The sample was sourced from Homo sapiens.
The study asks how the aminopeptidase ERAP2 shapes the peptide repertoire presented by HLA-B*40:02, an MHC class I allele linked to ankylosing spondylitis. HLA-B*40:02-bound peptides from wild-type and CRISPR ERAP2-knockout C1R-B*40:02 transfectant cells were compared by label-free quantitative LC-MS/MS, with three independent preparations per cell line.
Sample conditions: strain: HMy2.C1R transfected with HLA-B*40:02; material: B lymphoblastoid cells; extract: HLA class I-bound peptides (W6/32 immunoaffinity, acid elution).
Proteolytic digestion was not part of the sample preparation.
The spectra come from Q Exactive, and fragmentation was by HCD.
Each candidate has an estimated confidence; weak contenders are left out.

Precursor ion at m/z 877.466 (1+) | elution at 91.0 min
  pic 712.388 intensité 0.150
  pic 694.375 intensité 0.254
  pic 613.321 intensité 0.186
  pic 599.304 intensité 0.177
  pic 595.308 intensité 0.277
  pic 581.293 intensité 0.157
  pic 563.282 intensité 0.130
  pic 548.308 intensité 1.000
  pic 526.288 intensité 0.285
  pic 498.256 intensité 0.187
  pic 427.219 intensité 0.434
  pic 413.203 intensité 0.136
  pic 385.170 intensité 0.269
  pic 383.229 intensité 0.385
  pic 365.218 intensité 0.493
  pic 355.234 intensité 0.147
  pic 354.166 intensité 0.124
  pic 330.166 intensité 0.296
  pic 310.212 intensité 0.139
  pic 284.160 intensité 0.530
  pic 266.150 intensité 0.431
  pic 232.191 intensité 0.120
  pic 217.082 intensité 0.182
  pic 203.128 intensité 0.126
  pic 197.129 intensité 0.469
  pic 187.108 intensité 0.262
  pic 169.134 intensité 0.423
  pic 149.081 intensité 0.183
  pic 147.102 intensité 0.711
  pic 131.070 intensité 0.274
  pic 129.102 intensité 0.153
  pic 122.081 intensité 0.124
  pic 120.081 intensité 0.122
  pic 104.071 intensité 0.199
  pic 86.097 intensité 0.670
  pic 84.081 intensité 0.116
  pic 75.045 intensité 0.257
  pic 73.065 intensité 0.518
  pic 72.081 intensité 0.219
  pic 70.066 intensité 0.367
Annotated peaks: 548.31 y5+; 217.08 b2+; 330.17 b3+; 427.22 b4+; 526.29 b5+; 613.32 b6+; 712.39 b7+; 595.31 b6-H2O+; 694.38 b7-H2O+; 266.15 int(PVS-H2O); 284.16 int(PVS); 310.21 int(LPV); 383.23 int(PVSV); 70.07 immonium P; 72.08 immonium V; 86.10 immonium L/I; 120.08 immonium F
Top candidate: TDLPVSVF
Confidence: 0.99
Next best: none close
Theoretical neutral mass: 876.4593 Da
Protein match: COP9 signalosome complex subunit 6 (COPS6, Q7L5N1)
Position in protein: 161-168
Species: Homo sapiens